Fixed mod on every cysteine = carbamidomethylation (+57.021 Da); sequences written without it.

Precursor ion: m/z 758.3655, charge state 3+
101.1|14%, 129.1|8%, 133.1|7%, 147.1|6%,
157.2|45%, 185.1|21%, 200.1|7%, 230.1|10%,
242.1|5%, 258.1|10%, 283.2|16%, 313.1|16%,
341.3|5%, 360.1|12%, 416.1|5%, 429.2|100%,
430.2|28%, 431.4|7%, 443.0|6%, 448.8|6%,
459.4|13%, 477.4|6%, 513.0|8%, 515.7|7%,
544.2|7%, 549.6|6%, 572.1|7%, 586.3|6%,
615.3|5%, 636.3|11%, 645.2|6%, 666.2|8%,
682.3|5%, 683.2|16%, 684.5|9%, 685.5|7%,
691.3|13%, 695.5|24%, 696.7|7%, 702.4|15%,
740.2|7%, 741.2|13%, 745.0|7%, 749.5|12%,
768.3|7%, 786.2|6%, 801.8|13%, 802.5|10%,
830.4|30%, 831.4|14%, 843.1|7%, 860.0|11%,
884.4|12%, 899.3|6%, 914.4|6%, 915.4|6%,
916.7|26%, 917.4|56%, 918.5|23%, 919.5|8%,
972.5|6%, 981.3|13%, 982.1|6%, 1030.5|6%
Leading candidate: ALQENDNVCAQLSAGGTDPGKK (0.99)
Modified residues: only the fixed ones
Elemental formula: C92H153N29O36S
Monoisotopic mass: 2272.0754 Da
Precursor mass error: -0.3 ppm
Matched intensity: 62%
Cleavages seen: 15 of 21
Observed mass: 2272.075 Da
Order not fixed by the main ion series: A1-L2, N5-D6, A10-Q11, A14-G15, P19-K21
Matched peaks:
101.1|14% ?, 129.1|8% ?, 133.1|7% ?, 147.1|6% y1,
157.2|45% a2, 185.1|21% b2, 200.1|7% ?, 230.1|10% ?,
242.1|5% ?, 258.1|10% y2-NH3, 283.2|16% ?, 313.1|16% b3,
341.3|5% ?, 360.1|12% ?, 416.1|5% ?, 429.2|100% y4,
430.2|28% y4 isotope, 431.4|7% ?, 443.0|6% ?, 448.8|6% ?,
459.4|13% y10 2+, 477.4|6% ?, 513.0|8% ?, 515.7|7% y11 2+,
544.2|7% y5, 549.6|6% ?, 572.1|7% ?, 586.3|6% ?,
615.3|5% y13 2+, 636.3|11% ?, 645.2|6% y6, 666.2|8% ?,
682.3|5% ?, 683.2|16% ?, 684.5|9% ?, 685.5|7% ?,
691.3|13% ?, 695.5|24% y14 2+, 696.7|7% ?, 702.4|15% y7,
740.2|7% ?, 741.2|13% ?, 745.0|7% y15 2+, 749.5|12% ?,
768.3|7% b7-NH3, 786.2|6% ?, 801.8|13% y16 2+, 802.5|10% ?,
830.4|30% y9, 831.4|14% y9 isotope, 843.1|7% ?, 860.0|11% ?,
884.4|12% b8, 899.3|6% y10-H2O, 914.4|6% ?, 915.4|6% ?,
916.7|26% y18 2+, 917.4|56% y10, 918.5|23% y10 isotope, 919.5|8% ?,
972.5|6% ?, 981.3|13% y19 2+, 982.1|6% ?, 1030.5|6% y11

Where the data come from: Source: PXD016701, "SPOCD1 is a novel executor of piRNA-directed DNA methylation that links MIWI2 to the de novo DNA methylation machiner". The sample comes from Mus musculus. Recorded for this sample: material: foetal testis; time: embryonic day 16.5; genotype: Spocd1 HA-tagged (Spocd1HA/+); treatment: benzonase; extract: anti-HA immunoprecipitation. Digestion: trypsin. The spectra come from Orbitrap Fusion Lumos, and fragmentation was by HCD. Fragment masses are of low resolution, good to about 0.5 m/z.